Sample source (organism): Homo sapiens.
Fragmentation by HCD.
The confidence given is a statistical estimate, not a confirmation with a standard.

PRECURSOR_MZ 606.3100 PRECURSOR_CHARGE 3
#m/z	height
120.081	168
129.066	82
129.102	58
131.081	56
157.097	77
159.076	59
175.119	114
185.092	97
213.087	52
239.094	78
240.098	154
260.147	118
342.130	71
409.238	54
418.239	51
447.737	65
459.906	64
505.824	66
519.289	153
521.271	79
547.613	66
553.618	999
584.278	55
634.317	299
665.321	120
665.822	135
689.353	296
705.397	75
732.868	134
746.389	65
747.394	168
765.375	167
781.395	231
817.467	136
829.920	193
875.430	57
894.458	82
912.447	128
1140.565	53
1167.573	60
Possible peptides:
1. ASPPSPLSGEFLDTKDR [high, 90%]
Precursor mass error: +4.3 ppm | Backbone bonds with an ion: 11 of 16 | Measured neutral mass: 1815.908 Da | Residues whose order the peaks leave open: A1-S2, P6-L7, S8-E10, K15-D16
Annotation:
* 120.081 = immonium F
* 131.081 = a2+
* 157.097 = SP-CO internal
* 159.076 = b2+
* 175.119 = y1+
* 185.092 = SP internal
* 260.147 = y4++
* 418.239 = y3+
* 447.737 = y7++
* 519.289 = y4+
* 553.618 = y15+++
* 584.278 = y10++
* 634.317 = y5+
* 689.353 = y12++
* 732.868 = y13++
* 747.394 = y6+
* 781.395 = y14++
* 829.920 = y15++
* 894.458 = y7+
* 1167.573 = y10+